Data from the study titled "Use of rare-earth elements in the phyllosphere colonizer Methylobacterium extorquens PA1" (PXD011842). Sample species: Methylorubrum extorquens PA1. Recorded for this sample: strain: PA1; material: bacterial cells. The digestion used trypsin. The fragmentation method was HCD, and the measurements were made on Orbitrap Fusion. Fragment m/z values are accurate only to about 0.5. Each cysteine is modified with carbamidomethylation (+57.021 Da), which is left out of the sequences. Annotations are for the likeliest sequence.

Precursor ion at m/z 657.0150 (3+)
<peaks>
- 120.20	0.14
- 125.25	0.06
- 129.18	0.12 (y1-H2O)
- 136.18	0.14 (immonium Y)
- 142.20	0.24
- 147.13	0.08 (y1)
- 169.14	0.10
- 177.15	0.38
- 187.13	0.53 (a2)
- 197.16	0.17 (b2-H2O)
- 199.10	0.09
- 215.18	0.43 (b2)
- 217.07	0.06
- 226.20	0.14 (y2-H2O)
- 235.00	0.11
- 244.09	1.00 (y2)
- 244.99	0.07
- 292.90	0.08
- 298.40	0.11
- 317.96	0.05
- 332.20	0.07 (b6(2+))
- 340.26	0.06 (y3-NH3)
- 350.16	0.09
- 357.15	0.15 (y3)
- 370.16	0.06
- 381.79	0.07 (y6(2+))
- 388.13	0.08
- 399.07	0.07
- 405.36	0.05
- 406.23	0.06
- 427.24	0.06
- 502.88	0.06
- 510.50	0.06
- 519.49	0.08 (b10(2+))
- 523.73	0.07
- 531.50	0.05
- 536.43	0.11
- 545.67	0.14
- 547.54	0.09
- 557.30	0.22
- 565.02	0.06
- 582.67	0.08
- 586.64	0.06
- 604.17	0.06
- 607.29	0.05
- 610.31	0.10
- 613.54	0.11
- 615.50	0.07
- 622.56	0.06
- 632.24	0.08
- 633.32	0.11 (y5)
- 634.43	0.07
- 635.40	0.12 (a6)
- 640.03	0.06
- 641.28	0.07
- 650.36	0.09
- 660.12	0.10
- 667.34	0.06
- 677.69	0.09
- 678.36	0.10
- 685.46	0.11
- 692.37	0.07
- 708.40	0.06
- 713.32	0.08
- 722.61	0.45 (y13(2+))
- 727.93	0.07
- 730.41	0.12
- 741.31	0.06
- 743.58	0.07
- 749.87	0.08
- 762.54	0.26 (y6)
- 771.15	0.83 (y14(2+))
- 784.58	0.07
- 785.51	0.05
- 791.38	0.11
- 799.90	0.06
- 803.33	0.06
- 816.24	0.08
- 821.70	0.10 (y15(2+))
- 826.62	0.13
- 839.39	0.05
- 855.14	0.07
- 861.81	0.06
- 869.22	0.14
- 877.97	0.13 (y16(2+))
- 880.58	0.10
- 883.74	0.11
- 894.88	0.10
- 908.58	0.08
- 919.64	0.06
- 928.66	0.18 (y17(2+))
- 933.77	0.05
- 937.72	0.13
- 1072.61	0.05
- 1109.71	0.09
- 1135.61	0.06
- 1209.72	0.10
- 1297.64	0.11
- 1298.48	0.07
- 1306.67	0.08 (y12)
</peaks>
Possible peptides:
1) LTLTPHDGSDAVEYLIPK	very strong
Monoisotopic mass: 1968.0204 Da | Explained intensity: 44% | Bond coverage: 12 of 17 | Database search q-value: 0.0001 | From protein: DNA-directed RNA polymerase subunit beta' (rpoC, A9W8N9) | Residues: 1177-1194 | Neutral mass: 1968.023 Da | Residues whose order the peaks leave open: D7-D10, A11-V12, Y14-L15